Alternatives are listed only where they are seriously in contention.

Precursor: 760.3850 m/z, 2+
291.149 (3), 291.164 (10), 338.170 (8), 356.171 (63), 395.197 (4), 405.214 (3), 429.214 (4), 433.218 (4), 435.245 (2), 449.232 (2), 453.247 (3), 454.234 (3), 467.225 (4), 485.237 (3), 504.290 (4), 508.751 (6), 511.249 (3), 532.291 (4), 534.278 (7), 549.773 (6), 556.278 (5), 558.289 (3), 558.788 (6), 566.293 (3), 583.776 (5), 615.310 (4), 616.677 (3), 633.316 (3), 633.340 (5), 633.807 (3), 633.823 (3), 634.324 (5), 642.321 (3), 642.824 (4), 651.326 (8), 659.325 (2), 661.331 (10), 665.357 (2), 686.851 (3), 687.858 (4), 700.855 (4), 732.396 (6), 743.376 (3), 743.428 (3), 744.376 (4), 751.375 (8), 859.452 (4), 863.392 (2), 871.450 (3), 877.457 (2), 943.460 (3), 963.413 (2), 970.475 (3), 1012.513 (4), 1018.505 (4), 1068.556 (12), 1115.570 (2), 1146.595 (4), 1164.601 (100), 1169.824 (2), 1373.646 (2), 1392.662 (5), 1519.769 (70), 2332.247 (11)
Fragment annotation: 291.164 is y3+; 405.214 is y4+; 633.316 is y6+; 732.396 is y7+; 534.278 is y10++; 1164.601 is y11+; 686.851 is y13++; 356.171 is b3+; 651.326 is b6+; 508.751 is b9++; 1115.570 is b10+; 558.289 is b10++; 615.310 is b11++; 1373.646 is b13+; 1146.595 is y11-H2O+; 642.321 is y12-H2O++; 642.824 is y12-NH3++; 751.375 is parent-H2O++; 1519.769 is parent+; 433.218 is int. HPPT; 467.225 is int. THVE; 532.291 is int. PPTHV; 661.331 is int. PPTHVE
Potential peptides:
#1 FAHPPTHVEVNSGK, almost certain
Modifications: none; Elemental formula: C68H102N20O20; Precursor error: -1.6 ppm; Explained intensity: 67%; Cleavages seen: 10 of 13; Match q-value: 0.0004; Order not shown by the fragments: A2-H3, P5-T6, S12-G13

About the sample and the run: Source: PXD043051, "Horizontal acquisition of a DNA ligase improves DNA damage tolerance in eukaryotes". Biological source: Adineta vaga. Experimental condition: material: whole animal soluble protein extract. Protein cleavage by trypsin. These spectra were measured on timsTOF Pro.